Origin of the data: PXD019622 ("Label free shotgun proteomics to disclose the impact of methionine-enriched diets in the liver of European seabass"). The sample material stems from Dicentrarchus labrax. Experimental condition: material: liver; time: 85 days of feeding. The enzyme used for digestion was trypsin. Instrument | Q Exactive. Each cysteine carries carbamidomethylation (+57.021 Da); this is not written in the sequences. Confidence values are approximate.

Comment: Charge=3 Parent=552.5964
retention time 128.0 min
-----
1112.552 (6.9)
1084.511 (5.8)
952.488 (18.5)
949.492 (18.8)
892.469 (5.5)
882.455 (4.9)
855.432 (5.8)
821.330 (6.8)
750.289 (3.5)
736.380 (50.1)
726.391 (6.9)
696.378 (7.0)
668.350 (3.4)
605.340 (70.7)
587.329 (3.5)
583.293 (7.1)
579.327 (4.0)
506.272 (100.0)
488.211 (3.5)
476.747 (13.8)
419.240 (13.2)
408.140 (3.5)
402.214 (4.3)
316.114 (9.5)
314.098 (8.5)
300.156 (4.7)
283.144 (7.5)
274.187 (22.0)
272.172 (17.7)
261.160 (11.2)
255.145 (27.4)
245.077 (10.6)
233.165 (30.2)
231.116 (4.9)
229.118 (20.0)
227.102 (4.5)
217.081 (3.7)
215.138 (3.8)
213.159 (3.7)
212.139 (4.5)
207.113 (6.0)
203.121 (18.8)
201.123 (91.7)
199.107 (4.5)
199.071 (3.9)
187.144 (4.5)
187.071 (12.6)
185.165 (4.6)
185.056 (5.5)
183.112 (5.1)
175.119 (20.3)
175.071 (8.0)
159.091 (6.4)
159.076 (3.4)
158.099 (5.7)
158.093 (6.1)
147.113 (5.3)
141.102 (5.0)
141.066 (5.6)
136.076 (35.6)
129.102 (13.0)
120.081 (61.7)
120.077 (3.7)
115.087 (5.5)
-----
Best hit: DLADEYGGVMVSFPR
Estimated probability: 0.99
Chemical formula: C73H110N18O24S; Theoretical neutral mass: 1654.7661 Da; Cleavages seen: 12 of 14; Source protein: Vigilin (hdlbpa, A0A8C4IMB9); Observed mass: 1654.767 Da
Fragment ions: {"imm F": 120.081, "imm Y": 136.076, "y1-NH3": 158.093, "AD-CO internal": 159.076, "y1": 175.119, "AD internal": 187.071, "a2": 201.123, "VM-CO internal": 203.121, "DE-CO internal": 217.081, "b2": 229.118, "VM internal": 231.116, "DE internal": 245.077, "y2-NH3": 255.145, "y2": 272.172, "b3": 300.156, "ADE internal": 316.114, "y3-NH3": 402.214, "DEY internal": 408.140, "y3": 419.240, "y4": 506.272, "y5-H2O": 587.329, "y5": 605.340, "y6": 736.380, "b8": 821.330, "y8": 892.469, "y9": 949.492, "y10": 1112.552}